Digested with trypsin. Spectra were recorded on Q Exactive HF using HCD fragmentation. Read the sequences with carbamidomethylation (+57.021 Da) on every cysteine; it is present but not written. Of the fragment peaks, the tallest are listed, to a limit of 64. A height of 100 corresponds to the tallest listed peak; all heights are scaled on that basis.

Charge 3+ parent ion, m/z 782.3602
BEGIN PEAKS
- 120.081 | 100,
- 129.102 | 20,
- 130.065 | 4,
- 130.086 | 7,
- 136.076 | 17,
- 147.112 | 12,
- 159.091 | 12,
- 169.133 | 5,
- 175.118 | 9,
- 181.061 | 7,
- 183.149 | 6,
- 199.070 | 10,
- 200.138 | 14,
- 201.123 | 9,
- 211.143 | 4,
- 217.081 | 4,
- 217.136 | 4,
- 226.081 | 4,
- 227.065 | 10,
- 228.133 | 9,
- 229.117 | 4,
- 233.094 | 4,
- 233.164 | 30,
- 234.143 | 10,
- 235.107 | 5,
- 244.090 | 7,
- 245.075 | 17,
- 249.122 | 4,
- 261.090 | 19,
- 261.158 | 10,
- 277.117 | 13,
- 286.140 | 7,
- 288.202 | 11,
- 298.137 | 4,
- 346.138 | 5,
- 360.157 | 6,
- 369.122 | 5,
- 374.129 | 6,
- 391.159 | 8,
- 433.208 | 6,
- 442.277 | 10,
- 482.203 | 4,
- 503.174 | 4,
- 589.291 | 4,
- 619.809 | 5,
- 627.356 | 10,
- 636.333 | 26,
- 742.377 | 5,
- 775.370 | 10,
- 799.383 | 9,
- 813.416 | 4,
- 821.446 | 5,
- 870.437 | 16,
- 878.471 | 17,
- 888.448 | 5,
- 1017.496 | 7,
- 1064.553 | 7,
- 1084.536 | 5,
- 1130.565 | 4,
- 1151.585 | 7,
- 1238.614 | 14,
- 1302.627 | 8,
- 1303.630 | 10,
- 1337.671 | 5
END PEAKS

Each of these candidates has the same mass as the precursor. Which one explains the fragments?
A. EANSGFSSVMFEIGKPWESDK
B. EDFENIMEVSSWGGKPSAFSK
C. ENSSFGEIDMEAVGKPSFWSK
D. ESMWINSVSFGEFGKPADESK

Answer: B, EDFENIMEVSSWGGKPSAFSK. For the b and y ions, the match counts are 1 for A, 12 for B, 3 for C and 3 for D.

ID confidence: firm
Interpreted peaks:
imm(F) 120.08
y1-18 129.10
y1-17 130.09
y1 147.11
imm(W) 159.09
NI-28 internal 200.14
EV-28 internal 201.12
a2 217.08
EN-18 internal 226.08
b2-18 227.07
NI internal 228.13
EV internal 229.12
ME-28 internal 233.09
y2 234.14
FS internal 235.11
EN internal 244.09
b2 245.08
FE-28 internal 249.12
ME internal 261.09
FE internal 277.12
MEV internal 360.16
b3-18 374.13
FEN internal 391.16
b4-18 503.17
y12^2 619.81
y6 636.33
y15^2 799.38
y8 821.45
y9 878.47
y10 1064.55
y11 1151.59
y12 1238.61
y13 1337.67